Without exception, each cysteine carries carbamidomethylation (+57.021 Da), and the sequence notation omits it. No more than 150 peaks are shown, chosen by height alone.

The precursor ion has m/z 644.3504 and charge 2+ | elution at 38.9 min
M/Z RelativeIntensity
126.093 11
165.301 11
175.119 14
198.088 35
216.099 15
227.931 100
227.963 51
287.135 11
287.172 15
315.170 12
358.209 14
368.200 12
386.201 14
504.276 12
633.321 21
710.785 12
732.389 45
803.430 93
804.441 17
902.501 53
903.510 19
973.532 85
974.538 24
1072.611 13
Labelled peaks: 175.119 = y1 +R; 504.276 = y4 +ETV; 633.321 = y5 +E; 732.389 = y6 +V; 803.430 = y7 +A; 902.501 = y8 +V; 973.532 = y9 +A; 1072.611 = y10 +V; 216.099 = b3 +GSA; 315.170 = b4 +V; 386.201 = b5 +A; 358.209 = y3-NH3; 198.088 = b3-H2O; 368.200 = b5-H2O; 287.172 = a4; 903.510 = y8 13C; 974.538 = y9 13C
Sequences that fit:
- GSAVAVAVEETVR	0.99
Elemental formula: C54H94N16O20 | Calculated mass: 1286.6830 Da | Mass error: +2.5 ppm | Intensity explained: 70% | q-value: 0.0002 | Observed mass: 1286.686 Da

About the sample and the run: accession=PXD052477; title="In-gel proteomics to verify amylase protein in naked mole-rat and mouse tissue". The study covers Mus musculus and Heterocephalus glaber. The study asks how naked mole-rat hearts handle glycogen under anoxia and whether amylase protein is present in naked mole-rat and mouse organs. Heart, liver and brain homogenates from both species were separated by SDS-PAGE, and bands in the expected amylase size ranges were excised and analysed by proteomics to verify amylase. The sample: extract: in-gel tryptic digest. The protein sample was treated with trypsin for digestion. The mass spectrometer used was Orbitrap Exploris 480, with HCD as the fragmentation method.